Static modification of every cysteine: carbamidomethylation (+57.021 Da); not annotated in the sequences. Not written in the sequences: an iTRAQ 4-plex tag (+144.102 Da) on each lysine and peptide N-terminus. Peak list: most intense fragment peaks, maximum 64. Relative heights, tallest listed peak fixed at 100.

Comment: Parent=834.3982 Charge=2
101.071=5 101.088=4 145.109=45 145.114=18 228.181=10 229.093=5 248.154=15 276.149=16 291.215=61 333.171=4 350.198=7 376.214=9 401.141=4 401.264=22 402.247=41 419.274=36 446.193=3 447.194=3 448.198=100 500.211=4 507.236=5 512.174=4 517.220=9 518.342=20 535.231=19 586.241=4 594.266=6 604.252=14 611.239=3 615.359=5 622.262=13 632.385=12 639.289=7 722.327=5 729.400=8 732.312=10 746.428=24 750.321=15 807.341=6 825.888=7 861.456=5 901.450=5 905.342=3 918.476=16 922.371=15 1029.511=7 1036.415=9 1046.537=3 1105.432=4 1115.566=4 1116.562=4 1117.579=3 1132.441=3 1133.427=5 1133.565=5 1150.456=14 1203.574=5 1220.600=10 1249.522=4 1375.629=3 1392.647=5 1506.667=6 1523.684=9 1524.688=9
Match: MGDSSQGDNNVQK (0.99)
PTMs: only the fixed ones; Chemical formula: C60[13C]6H110N20[15N]2O26S; Calculated monoisotopic mass: 1666.7824 Da; Mass error: -0.4 ppm; Share of listed intensity explained: 86%; Protein: Ubiquitin-protein ligase E3A (Ube3a, O08759); Position in protein: 209-221; Organism: Mus musculus; Measured neutral mass: 1666.782 Da; Stretches of unproven order: none
Labelled peaks:
ion	m/z
y1	291.215
y2	419.274
y3	518.342
y4	632.385
y5	746.428
y6	861.456
y7	918.476
y8	1046.537
y9	1133.565
y10	1220.600
y12	1392.647
b1	276.149
b2	333.171
b3	448.198
b4	535.231
b5	622.262
b6	750.321
b7	807.341
b8	922.371
b9	1036.415
b10	1150.456
b11	1249.522
y2-18	401.264
y2-17	402.247
y4-17	615.359
y5-17	729.400
y7-17	901.450
y8-17	1029.511
y9-18	1115.566
y10-17	1203.574
y12-17	1375.629
b4-18	517.220
b5-18	604.252
b6-18	732.312
b8-17	905.342
b10-18	1132.441
b10-17	1133.427
a1	248.154
a4	507.236
a5	594.266
a6	722.327
p-17^2+	825.888
internal-NN	229.093
internal-GDNN	401.141
imm Q	101.071
intact tag	145.109
y9-18 M+1	1116.562

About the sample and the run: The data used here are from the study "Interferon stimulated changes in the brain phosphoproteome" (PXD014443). Origin (species): Mus musculus. The sample: material: primary astrocytes; extract: singly phosphorylated peptides; fraction: 2. Enzymatic digestion was performed using trypsin. Instrument = Q Exactive.